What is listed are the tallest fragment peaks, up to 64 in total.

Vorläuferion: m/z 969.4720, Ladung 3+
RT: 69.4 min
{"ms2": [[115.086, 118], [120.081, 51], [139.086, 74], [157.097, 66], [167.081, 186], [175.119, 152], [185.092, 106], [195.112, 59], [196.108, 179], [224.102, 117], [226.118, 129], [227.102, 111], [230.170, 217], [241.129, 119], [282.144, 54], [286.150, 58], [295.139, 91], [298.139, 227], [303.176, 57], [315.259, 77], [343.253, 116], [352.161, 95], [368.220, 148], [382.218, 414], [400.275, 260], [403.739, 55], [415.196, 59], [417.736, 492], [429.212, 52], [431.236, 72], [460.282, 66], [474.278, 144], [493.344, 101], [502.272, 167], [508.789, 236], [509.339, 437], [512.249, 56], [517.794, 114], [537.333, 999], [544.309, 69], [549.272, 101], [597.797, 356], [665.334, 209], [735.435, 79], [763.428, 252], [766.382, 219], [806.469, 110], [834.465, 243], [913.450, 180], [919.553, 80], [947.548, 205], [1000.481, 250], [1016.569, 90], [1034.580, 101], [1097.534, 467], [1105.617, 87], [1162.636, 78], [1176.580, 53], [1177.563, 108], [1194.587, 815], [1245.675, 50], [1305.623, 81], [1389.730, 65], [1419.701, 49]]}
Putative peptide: (tmt)-LGHPEALSAGTGS(ph)PQPPSFTYAQQR [0.80]; else (tmt)-LGHPEALSAGT(ph)GSPQPPSFTYAQQR [0.20]
Protein: Zyxin (ZYX, Q15942)
Position in protein: 296-320
Neutral mass: 2905.394 Da
Explained peaks, taking the likeliest candidate: {"175.119": "y1", "303.176": "y2", "431.236": "y3", "502.272": "y4", "665.334": "y5", "766.382": "y6", "913.450": "y7", "1000.481": "y8", "1097.534": "y9", "549.272": "y9++", "1194.587": "y10", "597.797": "y10++", "1419.701": "y12", "343.253": "b1", "400.275": "b2", "537.333": "b3", "763.428": "b5", "382.218": "b5++", "834.465": "b6", "417.736": "b6++", "947.548": "b7", "474.278": "b7++", "1034.580": "b8", "517.794": "b8++", "1105.617": "b9", "1162.636": "b10", "286.150": "y2-NH3", "1176.580": "y10-H2O", "1177.563": "y10-NH3", "1305.623": "y11-NH3", "1016.569": "b8-H2O", "508.789": "b8-H2O++", "544.309": "b9-H2O++", "1245.675": "b11-H2O", "1389.730": "b13-H3PO4", "315.259": "a1", "509.339": "a3", "735.435": "a5", "806.469": "a6", "919.553": "a7", "157.097": "internal PS-CO", "167.081": "internal PS-H2O", "185.092": "internal PS", "195.112": "internal PP", "226.118": "internal PQ", "227.102": "internal PE", "282.144": "internal PPS", "298.139": "internal PEA", "429.212": "internal PPSF", "120.081": "imm. F", "230.170": "cleaved tag"}

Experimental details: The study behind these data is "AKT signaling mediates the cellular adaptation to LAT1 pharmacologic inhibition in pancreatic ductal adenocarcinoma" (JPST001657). The specimen is from Homo sapiens. Protease for the digest: trypsin. The spectra were recorded on Q Exactive.